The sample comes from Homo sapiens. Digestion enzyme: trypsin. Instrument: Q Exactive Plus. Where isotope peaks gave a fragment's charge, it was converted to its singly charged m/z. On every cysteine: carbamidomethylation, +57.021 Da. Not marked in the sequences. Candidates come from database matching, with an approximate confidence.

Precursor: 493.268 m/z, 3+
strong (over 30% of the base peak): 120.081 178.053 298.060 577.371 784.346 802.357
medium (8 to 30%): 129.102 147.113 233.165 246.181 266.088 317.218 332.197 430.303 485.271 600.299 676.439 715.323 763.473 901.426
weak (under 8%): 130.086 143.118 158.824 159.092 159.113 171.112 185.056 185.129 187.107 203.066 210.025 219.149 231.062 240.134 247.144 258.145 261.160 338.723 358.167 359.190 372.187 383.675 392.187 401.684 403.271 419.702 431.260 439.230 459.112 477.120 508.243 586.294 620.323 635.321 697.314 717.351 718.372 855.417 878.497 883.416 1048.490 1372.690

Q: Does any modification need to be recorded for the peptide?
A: Negative.

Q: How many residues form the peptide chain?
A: 14 residues in total.

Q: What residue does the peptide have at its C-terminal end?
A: K, that is, lysine.

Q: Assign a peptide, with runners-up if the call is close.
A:
1) KEGGLDDSVFIAVK, 0.99

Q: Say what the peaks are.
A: y1 (147.113); y2 (246.181); y3 (317.218); y3(2+) (159.113); y4 (430.303); y5 (577.371); y6 (676.439); y6(2+) (338.723); y7 (763.473); y8 (878.497); b2 (258.145); b4 (372.187); b5 (485.271); b6 (600.299); b7 (715.323); b7(2+) (358.167); b8 (802.357); b8(2+) (401.684); b9 (901.426); b10 (1048.490); y1-H2O (129.102); y1-NH3 (130.086); b2-H2O (240.134); b7-H2O (697.314); b8-H2O (784.346); b9-H2O (883.416); internal GL-CO (143.118); internal GL (171.112); internal DS-H2O (185.056); internal IA (185.129); internal SV (187.107); internal DS (203.066); internal VF-CO (219.149); internal DD (231.062); internal FI-CO (233.165); internal VF (247.144); internal FI (261.160); internal FIA (332.197); immonium F (120.081)